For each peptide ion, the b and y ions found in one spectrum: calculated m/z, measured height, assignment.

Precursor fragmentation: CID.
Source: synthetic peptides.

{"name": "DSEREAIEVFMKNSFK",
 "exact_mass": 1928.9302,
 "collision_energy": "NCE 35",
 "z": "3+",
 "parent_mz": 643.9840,
 "peak_list": [[191.11, 1, "y3^2"], [203.07, 3, "b2"], [248.13, 1, "y4^2"], [294.18, 6, "y2"], [309.13, 1, "b5^2"], [312.18, 4, "y5^2"], [332.11, 1, "b3"], [344.65, 4, "b6^2"], [377.70, 9, "y6^2"], [381.21, 6, "y3"], [401.19, 6, "b7^2"], [451.23, 29, "y7^2"], [465.71, 19, "b8^2"], [488.21, 6, "b4"], [495.26, 31, "y4"], [500.77, 39, "y8^2"], [515.25, 15, "b9^2"], [565.29, 14, "y9^2"], [617.25, 14, "b5"], [621.83, 15, "y10^2"], [623.35, 55, "y5"], [654.30, 2, "b11^2"], [657.35, 4, "y11^2"], [688.29, 35, "b6"], [718.35, 4, "b12^2"], [721.87, 5, "y12^2"], [754.39, 65, "y6"], [775.37, 10, "b13^2"], [801.37, 45, "b7"], [818.89, 10, "b14^2"], [864.44, 4, "y14^2"], [892.42, 14, "b15^2"], [901.46, 84, "y7"], [907.96, 2, "y15^2"], [930.42, 100, "b8"], [1000.53, 18, "y8"], [1029.48, 50, "b9"], [1129.57, 8, "y9"], [1176.55, 16, "b10"], [1242.66, 1, "y10"]]}

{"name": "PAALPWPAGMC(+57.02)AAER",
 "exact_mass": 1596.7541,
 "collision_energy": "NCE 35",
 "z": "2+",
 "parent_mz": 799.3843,
 "peak_list": [[240.13, 8, "b3"], [304.16, 1, "y2"], [353.22, 17, "b4"], [375.20, 1, "y3"], [433.19, 1, "y8^2"], [446.24, 1, "y4"], [450.27, 2, "b5"], [481.71, 1, "y9^2"], [574.75, 1, "y10^2"], [606.27, 2, "y5"], [623.28, 15, "y11^2"], [636.35, 14, "b6"], [679.82, 10, "y12^2"], [715.34, 2, "y13^2"], [733.40, 3, "b7"], [737.31, 2, "y6"], [750.86, 1, "y14^2"], [794.33, 2, "y7"], [804.44, 1, "b8"], [861.46, 1, "b9"], [865.37, 1, "y8"], [962.42, 38, "y9"], [992.50, 1, "b10"], [1148.50, 5, "y10"], [1152.53, 1, "b11"], [1223.57, 1, "b12"], [1245.55, 100, "y11"], [1294.61, 1, "b13"], [1358.63, 3, "y12"], [1423.65, 2, "b14"], [1429.67, 1, "y13"], [1500.71, 1, "y14"]]}

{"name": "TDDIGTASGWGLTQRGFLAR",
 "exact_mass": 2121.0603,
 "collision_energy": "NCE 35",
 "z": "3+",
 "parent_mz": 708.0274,
 "peak_list": [[217.08, 2, "b2"], [246.16, 1, "y2"], [332.11, 15, "b3"], [359.24, 1, "y3"], [360.22, 1, "y6^2"], [424.25, 1, "y7^2"], [445.19, 8, "b4"], [474.77, 4, "y8^2"], [502.21, 3, "b5"], [506.31, 1, "y4"], [531.31, 2, "y9^2"], [559.83, 6, "y10^2"], [563.33, 1, "y5"], [603.26, 3, "b6"], [652.86, 2, "y11^2"], [674.30, 4, "b7"], [681.38, 12, "y12^2"], [719.43, 1, "y6"], [724.89, 21, "y13^2"], [760.41, 20, "y14^2"], [761.33, 4, "b8"], [780.38, 1, "b15^2"], [810.93, 17, "y15^2"], [818.35, 1, "b9"], [839.44, 100, "y16^2"], [847.49, 1, "y7"], [882.42, 1, "b17^2"], [895.99, 15, "y17^2"], [938.96, 1, "b18^2"], [948.54, 1, "y8"], [953.50, 28, "y18^2"], [1004.43, 1, "b10"], [1011.01, 3, "y19^2"], [1061.45, 1, "b11"], [1061.62, 1, "y9"], [1118.64, 1, "y10"], [1174.54, 1, "b12"], [1275.59, 1, "b13"], [1620.86, 1, "y15"]]}

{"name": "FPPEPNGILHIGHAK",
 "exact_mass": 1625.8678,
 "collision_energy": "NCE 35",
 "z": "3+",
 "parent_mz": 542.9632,
 "peak_list": [[178.11, 1, "y3^2"], [218.15, 1, "y2"], [245.13, 7, "b2"], [263.16, 1, "y5^2"], [331.69, 1, "y6^2"], [342.18, 1, "b3"], [355.21, 1, "y3"], [388.23, 1, "y7^2"], [412.23, 1, "y4"], [471.22, 2, "b4"], [473.29, 1, "y9^2"], [525.31, 11, "y5"], [530.31, 1, "y10^2"], [551.79, 1, "b10^2"], [568.28, 1, "b5"], [578.83, 9, "y11^2"], [608.33, 1, "b11^2"], [636.84, 1, "b12^2"], [643.35, 1, "y12^2"], [662.37, 2, "y6"], [691.88, 100, "y13^2"], [705.37, 1, "b13^2"], [739.34, 1, "b7"], [740.41, 3, "y14^2"], [740.89, 3, "b14^2"], [775.46, 1, "y7"], [852.43, 1, "b8"], [888.54, 1, "y8"], [945.56, 1, "y9"], [965.51, 1, "b9"], [1059.61, 1, "y10"], [1102.57, 1, "b10"], [1156.66, 1, "y11"], [1272.67, 1, "b12"]]}

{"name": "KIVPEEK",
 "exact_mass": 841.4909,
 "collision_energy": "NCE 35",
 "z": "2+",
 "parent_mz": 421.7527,
 "peak_list": [[147.11, 17, "y1"], [242.19, 8, "b2"], [276.16, 82, "y2"], [284.18, 5, "b5^2"], [301.16, 7, "y5^2"], [341.25, 28, "b3"], [348.70, 16, "b6^2"], [357.71, 14, "y6^2"], [405.20, 58, "y3"], [438.31, 14, "b4"], [502.25, 76, "y4"], [567.35, 97, "b5"], [601.32, 82, "y5"], [696.39, 22, "b6"], [714.40, 100, "y6"]]}

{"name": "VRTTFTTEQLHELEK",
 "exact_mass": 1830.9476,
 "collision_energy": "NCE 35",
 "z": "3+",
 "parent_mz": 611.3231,
 "peak_list": [[179.12, 1, "b3^2"], [195.12, 1, "y3^2"], [229.64, 1, "b4^2"], [256.18, 3, "b2"], [259.64, 1, "y4^2"], [276.16, 5, "y2"], [303.17, 1, "b5^2"], [328.17, 12, "y5^2"], [353.70, 3, "b6^2"], [357.22, 2, "b3"], [389.24, 14, "y3"], [404.22, 2, "b7^2"], [448.75, 6, "y7^2"], [458.27, 6, "b4"], [468.74, 5, "b8^2"], [513.27, 5, "y8^2"], [518.28, 25, "y4"], [532.77, 6, "b9^2"], [563.79, 9, "y9^2"], [589.31, 17, "b10^2"], [605.34, 19, "b5"], [655.34, 61, "y5"], [657.84, 16, "b11^2"], [687.85, 3, "y11^2"], [706.39, 22, "b6"], [722.36, 53, "b12^2"], [738.37, 2, "y12^2"], [768.43, 37, "y6"], [778.91, 45, "b13^2"], [788.90, 5, "y13^2"], [807.44, 20, "b7"], [843.43, 100, "b14^2"], [896.48, 19, "y7"], [936.48, 20, "b8"], [1025.53, 9, "y8"], [1064.54, 16, "b9"], [1126.57, 4, "y9"], [1177.62, 14, "b10"], [1227.62, 1, "y10"], [1314.68, 1, "b11"], [1374.69, 1, "y11"], [1443.72, 1, "b12"], [1556.81, 1, "b13"]]}

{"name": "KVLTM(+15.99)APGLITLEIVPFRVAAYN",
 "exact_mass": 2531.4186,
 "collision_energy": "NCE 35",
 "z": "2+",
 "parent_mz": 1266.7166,
 "peak_list": [[367.16, 1, "y3"], [438.20, 1, "y4"], [442.30, 2, "b4"], [537.27, 1, "y5"], [571.34, 3, "b11^2"], [589.34, 3, "b5"], [660.37, 17, "b6"], [692.40, 1, "b13^2"], [693.37, 4, "y6"], [696.39, 1, "y12^2"], [757.43, 1, "b7"], [798.48, 1, "b15^2"], [803.45, 1, "y14^2"], [814.45, 2, "b8"], [840.44, 2, "y7"], [888.51, 1, "y16^2"], [920.54, 53, "b17^2"], [927.53, 8, "b9"], [937.03, 8, "y17^2"], [937.49, 100, "y8"], [972.55, 2, "y18^2"], [998.59, 7, "b18^2"], [1036.56, 27, "y9"], [1040.62, 16, "b10"], [1046.07, 2, "y19^2"], [1083.64, 17, "b20^2"], [1096.59, 4, "y20^2"], [1119.16, 8, "b21^2"], [1141.66, 6, "b11"], [1149.64, 19, "y10"], [1200.69, 41, "b22^2"], [1202.67, 4, "y22^2"], [1254.75, 3, "b12"], [1278.68, 15, "y11"], [1383.79, 8, "b13"], [1391.77, 10, "y12"], [1492.82, 35, "y13"], [1496.88, 13, "b14"], [1595.94, 35, "b15"], [1605.90, 17, "y14"], [1693.00, 1, "b16"], [1718.98, 4, "y15"], [1776.01, 6, "y16"], [1840.07, 1, "b17"], [1873.06, 61, "y17"], [1944.10, 14, "y18"], [1996.17, 1, "b18"]]}

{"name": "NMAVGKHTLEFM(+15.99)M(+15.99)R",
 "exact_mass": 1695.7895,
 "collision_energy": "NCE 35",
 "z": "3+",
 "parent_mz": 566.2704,
 "peak_list": [[161.58, 1, "y2^2"], [175.12, 1, "y1"], [235.10, 1, "y3^2"], [246.09, 16, "b2"], [301.16, 1, "b6^2"], [308.63, 1, "y4^2"], [317.13, 16, "b3"], [322.15, 1, "y2"], [369.69, 1, "b7^2"], [373.15, 1, "y5^2"], [416.20, 4, "b4"], [420.21, 5, "b8^2"], [429.70, 1, "y6^2"], [469.19, 2, "y3"], [473.22, 1, "b5"], [476.76, 4, "b9^2"], [480.22, 3, "y7^2"], [541.28, 6, "b10^2"], [548.75, 17, "y8^2"], [601.31, 1, "b6"], [612.80, 2, "y9^2"], [616.26, 7, "y4"], [641.31, 32, "y10^2"], [688.33, 1, "b12^2"], [690.84, 44, "y11^2"], [726.36, 100, "y12^2"], [738.37, 1, "b7"], [745.30, 13, "y5"], [761.85, 1, "b13^2"], [791.88, 3, "y13^2"], [839.42, 1, "b8"], [858.38, 4, "y6"], [952.50, 1, "b9"], [959.43, 2, "y7"], [1081.55, 1, "b10"], [1096.49, 2, "y8"], [1224.59, 1, "y9"]]}

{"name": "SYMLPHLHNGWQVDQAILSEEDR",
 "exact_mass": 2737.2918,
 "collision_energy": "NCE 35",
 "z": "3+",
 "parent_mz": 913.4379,
 "peak_list": [[274.62, 1, "y4^2"], [290.15, 3, "y2"], [318.14, 1, "y5^2"], [365.17, 1, "b6^2"], [382.14, 9, "b3"], [419.19, 5, "y3"], [431.22, 1, "y7^2"], [490.24, 1, "b8^2"], [495.23, 4, "b4"], [530.77, 2, "y9^2"], [548.23, 13, "y4"], [575.78, 1, "b10^2"], [588.28, 2, "y10^2"], [592.28, 2, "b5"], [635.26, 49, "y5"], [668.82, 8, "b11^2"], [729.34, 4, "b6"], [732.85, 27, "b12^2"], [748.35, 67, "y6"], [782.38, 41, "b13^2"], [794.88, 3, "y13^2"], [823.39, 3, "y14^2"], [839.89, 22, "b14^2"], [842.42, 9, "b7"], [861.43, 45, "y7"], [880.42, 10, "y15^2"], [903.92, 42, "b15^2"], [932.47, 27, "y8"], [939.44, 76, "b16^2"], [948.95, 6, "y16^2"], [979.48, 7, "b8"], [995.98, 82, "b17^2"], [1005.49, 5, "y17^2"], [1052.53, 67, "b18^2"], [1060.53, 19, "y9"], [1074.02, 3, "y18^2"], [1093.52, 6, "b9"], [1096.04, 23, "b19^2"], [1122.54, 100, "y19^2"], [1150.55, 4, "b10"], [1160.56, 7, "b20^2"], [1175.55, 36, "y10"], [1179.09, 17, "y20^2"], [1244.61, 11, "y21^2"], [1274.62, 20, "y11"], [1282.60, 8, "b22^2"], [1326.14, 1, "y22^2"], [1336.63, 10, "b11"], [1402.68, 5, "y12"], [1464.68, 3, "b12"], [1563.75, 4, "b13"], [1588.76, 1, "y13"], [1645.78, 1, "y14"], [1678.78, 4, "b14"], [1759.82, 1, "y15"], [1806.84, 1, "b15"], [1896.88, 1, "y16"]]}

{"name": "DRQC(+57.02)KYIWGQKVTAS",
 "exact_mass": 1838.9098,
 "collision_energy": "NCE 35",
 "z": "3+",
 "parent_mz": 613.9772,
 "peak_list": [[177.09, 1, "y2"], [253.15, 1, "y5^2"], [272.14, 5, "b2"], [278.13, 2, "y3"], [317.18, 3, "y6^2"], [344.66, 2, "b5^2"], [377.20, 2, "y4"], [400.19, 9, "b3"], [426.20, 30, "b6^2"], [438.73, 6, "y8^2"], [482.74, 35, "b7^2"], [495.27, 5, "y9^2"], [505.30, 13, "y5"], [560.22, 43, "b4"], [575.78, 100, "b8^2"], [576.81, 7, "y10^2"], [604.29, 48, "b9^2"], [633.36, 6, "y6"], [640.85, 3, "y11^2"], [668.32, 13, "b10^2"], [688.32, 23, "b5"], [690.38, 41, "y7"], [720.87, 5, "y12^2"], [732.36, 24, "b11^2"], [781.90, 53, "b12^2"], [784.90, 4, "y13^2"], [832.42, 31, "b13^2"], [851.38, 10, "b6"], [867.94, 18, "b14^2"], [876.46, 50, "y8"], [964.47, 9, "b7"], [989.54, 9, "y9"], [1150.55, 1, "b8"], [1152.60, 3, "y10"], [1207.57, 1, "b9"], [1335.63, 1, "b10"], [1463.72, 1, "b11"]]}

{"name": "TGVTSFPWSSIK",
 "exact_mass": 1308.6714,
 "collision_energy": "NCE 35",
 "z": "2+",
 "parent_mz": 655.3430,
 "peak_list": [[258.14, 12, "b3"], [260.20, 2, "y2"], [347.23, 4, "y3"], [359.19, 12, "b4"], [359.20, 12, "y6^2"], [432.73, 1, "y7^2"], [434.26, 5, "y4"], [446.22, 12, "b5"], [476.25, 1, "y8^2"], [526.77, 8, "y9^2"], [576.31, 18, "y10^2"], [593.29, 25, "b6"], [604.82, 1, "y11^2"], [620.34, 3, "y5"], [690.35, 1, "b7"], [717.39, 100, "y6"], [864.46, 59, "y7"], [876.43, 3, "b8"], [951.49, 56, "y8"], [963.46, 3, "b9"], [1050.49, 2, "b10"], [1052.54, 90, "y9"], [1151.61, 3, "y10"], [1163.57, 5, "b11"], [1208.63, 1, "y11"]]}

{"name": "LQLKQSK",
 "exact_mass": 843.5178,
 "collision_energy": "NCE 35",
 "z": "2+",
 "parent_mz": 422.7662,
 "peak_list": [[147.11, 3, "y1"], [234.14, 3, "y2"], [242.15, 39, "b2"], [242.17, 39, "b4^2"], [302.19, 1, "y5^2"], [306.20, 1, "b5^2"], [355.23, 7, "b3"], [362.20, 8, "y3"], [366.22, 13, "y6^2"], [483.33, 1, "b4"], [490.30, 20, "y4"], [603.38, 100, "y5"], [611.39, 5, "b5"], [698.42, 7, "b6"], [731.44, 5, "y6"]]}

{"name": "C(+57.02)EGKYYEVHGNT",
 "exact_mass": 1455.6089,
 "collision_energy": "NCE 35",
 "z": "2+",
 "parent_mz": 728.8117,
 "peak_list": [[234.11, 1, "y2"], [290.08, 19, "b2"], [291.13, 10, "y3"], [328.65, 1, "y6^2"], [347.10, 15, "b3"], [401.17, 1, "b6^2"], [410.19, 7, "y7^2"], [428.19, 57, "y4"], [465.69, 2, "b7^2"], [475.20, 13, "b4"], [491.72, 1, "y8^2"], [515.22, 2, "b8^2"], [527.26, 42, "y5"], [555.76, 5, "y9^2"], [583.75, 100, "b9^2"], [584.28, 100, "y10^2"], [612.26, 40, "b10^2"], [638.26, 18, "b5"], [648.80, 4, "y11^2"], [656.30, 28, "y6"], [669.28, 85, "b11^2"], [801.32, 24, "b6"], [819.36, 36, "y7"], [930.37, 54, "b7"], [982.43, 58, "y8"], [1029.43, 82, "b8"], [1110.52, 6, "y9"], [1166.49, 26, "b9"], [1167.54, 38, "y10"], [1223.52, 5, "b10"], [1296.59, 1, "y11"]]}